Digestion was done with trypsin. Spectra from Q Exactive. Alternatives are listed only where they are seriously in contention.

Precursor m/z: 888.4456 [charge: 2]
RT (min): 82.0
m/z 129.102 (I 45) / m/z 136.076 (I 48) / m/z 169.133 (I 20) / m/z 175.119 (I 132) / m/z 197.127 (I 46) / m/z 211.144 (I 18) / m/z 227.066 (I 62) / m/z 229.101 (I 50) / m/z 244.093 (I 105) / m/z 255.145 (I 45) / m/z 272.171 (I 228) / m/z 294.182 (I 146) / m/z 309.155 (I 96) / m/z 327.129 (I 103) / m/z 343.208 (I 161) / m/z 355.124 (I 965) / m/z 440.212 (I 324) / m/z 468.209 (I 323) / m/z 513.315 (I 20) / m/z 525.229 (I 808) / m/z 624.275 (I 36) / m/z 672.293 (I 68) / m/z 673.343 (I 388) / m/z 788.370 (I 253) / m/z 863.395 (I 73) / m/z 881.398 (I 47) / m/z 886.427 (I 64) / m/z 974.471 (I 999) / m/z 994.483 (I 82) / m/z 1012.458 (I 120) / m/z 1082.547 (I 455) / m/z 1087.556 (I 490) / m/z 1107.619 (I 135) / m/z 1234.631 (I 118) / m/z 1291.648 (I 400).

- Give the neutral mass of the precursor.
  It comes to 1774.877 Da, via (m/z − 1.00728) × 2.

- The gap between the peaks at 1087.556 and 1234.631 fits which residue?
  Between the peaks lies a gap of 147.075, matching phenylalanine (F), for which the residue mass is 147.068.

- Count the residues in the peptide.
  It contains 16 residues.

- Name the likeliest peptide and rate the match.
  QDQIGFISVDC(cam)GLAPR (0.90)

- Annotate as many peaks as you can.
  175.119 is y1, 227.066 is b2-NH3, 244.093 is b2, 255.145 is y2-NH3, 272.171 is y2, 343.208 is y3, 355.124 is b3-NH3, 468.209 is b4-NH3, 513.315 is y5, 525.229 is b5-NH3, 672.293 is b6-NH3, 673.343 is y6, 788.370 is y7, 974.471 is y9, 1087.556 is y10, 1234.631 is y11, 1291.648 is y12

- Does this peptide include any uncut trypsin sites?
  Count: 0.

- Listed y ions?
  y1, y2, y3, y5, y6, y7, y9, y10, y11 and y12.